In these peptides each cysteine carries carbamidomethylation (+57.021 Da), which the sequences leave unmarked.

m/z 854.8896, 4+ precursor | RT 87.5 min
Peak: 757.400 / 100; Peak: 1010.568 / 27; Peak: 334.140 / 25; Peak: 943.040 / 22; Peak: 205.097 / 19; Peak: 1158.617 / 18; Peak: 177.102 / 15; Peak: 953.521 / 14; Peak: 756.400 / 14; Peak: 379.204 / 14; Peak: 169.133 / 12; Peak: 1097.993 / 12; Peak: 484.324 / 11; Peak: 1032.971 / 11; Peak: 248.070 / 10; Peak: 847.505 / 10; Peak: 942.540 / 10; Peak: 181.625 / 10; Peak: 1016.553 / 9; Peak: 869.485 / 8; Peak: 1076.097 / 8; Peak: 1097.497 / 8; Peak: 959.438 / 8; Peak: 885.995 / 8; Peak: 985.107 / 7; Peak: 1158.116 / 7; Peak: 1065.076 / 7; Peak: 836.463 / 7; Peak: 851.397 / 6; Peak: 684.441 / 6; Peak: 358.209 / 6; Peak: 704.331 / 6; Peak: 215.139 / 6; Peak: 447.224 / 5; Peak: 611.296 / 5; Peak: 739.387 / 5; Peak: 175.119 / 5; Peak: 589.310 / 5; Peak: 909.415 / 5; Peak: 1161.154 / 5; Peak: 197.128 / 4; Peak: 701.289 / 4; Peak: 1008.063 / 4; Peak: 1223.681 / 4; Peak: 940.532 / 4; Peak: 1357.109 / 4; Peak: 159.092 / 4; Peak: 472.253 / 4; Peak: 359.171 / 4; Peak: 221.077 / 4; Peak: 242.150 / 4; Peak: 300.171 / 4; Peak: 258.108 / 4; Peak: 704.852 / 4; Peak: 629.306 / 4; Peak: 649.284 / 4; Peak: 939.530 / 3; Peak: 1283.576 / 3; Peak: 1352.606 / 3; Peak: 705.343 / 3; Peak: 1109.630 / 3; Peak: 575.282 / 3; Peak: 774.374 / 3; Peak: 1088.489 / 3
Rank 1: GFEIQEFGDSLEFTDEEKDSCPVPAFTGHK
Estimated confidence: 90%
Runners-up: none in contention
Theoretical neutral mass: 3415.5191 Da; Explained intensity: 53%; Cleavages seen: 12 of 29; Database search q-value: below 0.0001; Neutral mass: 3415.529 Da
Peaks accounted for:
mz,ion
169.133,internal-PV-CO
177.102,a2+
197.128,internal-PV
205.097,b2+
242.150,internal-IQ
248.070,internal-SC
258.108,internal-QE
334.140,b3+
379.204,y7++
447.224,b4+
575.282,b5+
589.310,y5+
611.296,internal-PAFTGH
704.331,b6+
739.387,y7-H2O+
757.400,y7+
851.397,b7+
953.521,y9+
959.438,y17++
1032.971,y18++
1088.489,y19-H2O++
1097.497,y19++
1097.993,y19++ isotope
1283.576,y23++
1352.606,b12+
1357.109,y24++

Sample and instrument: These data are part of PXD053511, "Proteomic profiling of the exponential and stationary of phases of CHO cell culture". This one is from Cricetulus griseus. Recorded for this sample: strain: CHO-K1GS (non-antibody producing); material: cell pellet; medium: CD FortiCHO with 4 mM L-glutamine; treatment: cycloheximide before harvest; dose: 100 µg/ml for 5 min; time: 96 h (exponential phase). Protease: trypsin. Mass spectrometer Orbitrap Eclipse, fragmentation HCD.